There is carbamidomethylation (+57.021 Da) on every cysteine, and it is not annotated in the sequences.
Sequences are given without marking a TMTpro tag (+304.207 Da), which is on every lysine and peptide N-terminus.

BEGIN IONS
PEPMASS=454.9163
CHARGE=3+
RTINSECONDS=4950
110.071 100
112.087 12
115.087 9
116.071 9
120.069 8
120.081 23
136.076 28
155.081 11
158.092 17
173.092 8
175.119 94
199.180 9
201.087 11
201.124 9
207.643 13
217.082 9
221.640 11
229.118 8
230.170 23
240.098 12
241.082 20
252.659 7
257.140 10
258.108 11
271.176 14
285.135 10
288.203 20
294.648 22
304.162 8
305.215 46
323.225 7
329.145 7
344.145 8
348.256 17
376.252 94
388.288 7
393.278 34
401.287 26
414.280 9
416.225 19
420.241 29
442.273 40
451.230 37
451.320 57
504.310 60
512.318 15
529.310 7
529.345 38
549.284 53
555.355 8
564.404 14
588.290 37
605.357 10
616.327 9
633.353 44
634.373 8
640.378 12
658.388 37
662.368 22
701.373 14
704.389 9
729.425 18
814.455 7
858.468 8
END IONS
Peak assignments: 175.119 [y(1) +R], 304.162 [y(2) +E], 451.230 [y(3) +F], 588.290 [y(4) +H], 294.648 [y(4)^2], 701.373 [y(5) +L], 814.455 [y(6) +L], 420.241 [b(1) +N[Deamidated]], 549.284 [b(2) +E], 662.368 [b(3) +L], 158.092 [y(1)-17], 634.373 [a(3)], 110.071 [immonium H], 112.087 [immonium R-17], 120.081 [immonium F], 305.215 [cleaved tag]
Sequence: N[Deamidated]ELLHFER (very high)
Formula: C55[13C]7H96N14[15N]2O18; Theoretical neutral mass: 1361.7264 Da; Cleavages seen: 7 of 7; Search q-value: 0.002; Taxon: Homo sapiens; Measured neutral mass: 1361.727 Da; Order taken from the database: none

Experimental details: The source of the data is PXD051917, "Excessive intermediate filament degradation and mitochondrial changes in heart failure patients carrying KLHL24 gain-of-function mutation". Material from Homo sapiens was analysed. Protein cleavage by trypsin. MS instrument: Orbitrap Exploris 480 | fragmentation: HCD.